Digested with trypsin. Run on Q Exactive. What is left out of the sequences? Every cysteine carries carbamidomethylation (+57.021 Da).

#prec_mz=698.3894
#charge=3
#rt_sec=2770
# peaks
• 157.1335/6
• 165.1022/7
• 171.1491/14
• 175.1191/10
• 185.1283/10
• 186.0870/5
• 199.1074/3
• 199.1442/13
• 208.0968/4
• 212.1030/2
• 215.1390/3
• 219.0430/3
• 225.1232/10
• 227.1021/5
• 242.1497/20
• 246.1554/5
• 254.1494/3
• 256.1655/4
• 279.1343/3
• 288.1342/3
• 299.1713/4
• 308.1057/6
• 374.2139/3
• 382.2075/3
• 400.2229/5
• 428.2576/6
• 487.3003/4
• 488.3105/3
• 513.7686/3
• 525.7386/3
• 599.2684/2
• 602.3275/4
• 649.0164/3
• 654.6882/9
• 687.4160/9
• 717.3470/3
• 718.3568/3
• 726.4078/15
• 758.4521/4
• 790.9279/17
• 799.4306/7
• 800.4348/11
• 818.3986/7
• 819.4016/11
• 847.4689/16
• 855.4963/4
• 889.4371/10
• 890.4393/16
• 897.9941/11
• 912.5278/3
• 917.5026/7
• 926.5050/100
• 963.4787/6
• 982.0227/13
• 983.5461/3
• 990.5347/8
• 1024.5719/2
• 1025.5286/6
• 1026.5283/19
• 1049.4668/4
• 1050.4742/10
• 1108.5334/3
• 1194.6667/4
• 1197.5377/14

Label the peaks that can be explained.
{"175.1191": "y1", "687.4160": "y7", "758.4521": "y8", "855.4963": "y9", "428.2576": "y9(2+)", "912.5278": "y10", "1194.6667": "y13", "726.4078": "y15(2+)", "790.9279": "y16(2+)", "847.4689": "y17(2+)", "897.9941": "y18(2+)", "926.5050": "y19(2+)", "990.5347": "y20(2+)", "242.1497": "b2", "299.1713": "b3", "400.2229": "b4", "917.5026": "y19-18(2+)", "982.0227": "y20-17(2+)", "225.1232": "b2-17", "382.2075": "b4-18", "186.0870": "int(QG)", "212.1030": "int(PN)", "215.1390": "int(TL)"}

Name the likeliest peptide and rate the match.
IQGTLETRPNAGPAGAATVLR (confident)